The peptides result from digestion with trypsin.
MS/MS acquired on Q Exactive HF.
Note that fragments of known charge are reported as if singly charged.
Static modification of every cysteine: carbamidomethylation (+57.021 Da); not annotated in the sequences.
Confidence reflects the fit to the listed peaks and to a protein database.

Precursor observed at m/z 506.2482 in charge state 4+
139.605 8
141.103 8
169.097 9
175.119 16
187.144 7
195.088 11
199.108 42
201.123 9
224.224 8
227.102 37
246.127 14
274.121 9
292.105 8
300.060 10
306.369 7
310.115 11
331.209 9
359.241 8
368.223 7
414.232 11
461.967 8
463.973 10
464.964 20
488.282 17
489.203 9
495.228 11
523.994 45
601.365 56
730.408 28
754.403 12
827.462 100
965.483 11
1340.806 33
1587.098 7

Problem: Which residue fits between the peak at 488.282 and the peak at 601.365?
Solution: Gap 113.083: leucine or isoleucine (L/I), residue mass 113.084.

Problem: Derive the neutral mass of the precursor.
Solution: Computed: 2020.964 Da. Method: (m/z − 1.00728) × 4.

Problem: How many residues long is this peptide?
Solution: 18 residues long.

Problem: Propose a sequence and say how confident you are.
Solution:
1. HGDGKPDSTYHPEIELAR | 0.99

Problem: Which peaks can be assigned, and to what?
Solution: 175.119 y1, 195.088 b2, 199.108 PE-CO internal, 227.102 PE internal, 292.105 b3-H2O, 310.115 b3, 359.241 y3, 414.232 y7^2+, 488.282 y4, 495.228 b5, 601.365 y5, 730.408 y6, 827.462 y7

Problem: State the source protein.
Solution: CMP/dCMP-type deaminase domain-containing protein (BJF96_g6986, A0A2J8FAU8), residues 52 to 69.

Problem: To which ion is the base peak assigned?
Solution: The signal at m/z 827.462 is annotated y7: the last 7 residues (PEIELAR), charge 1+.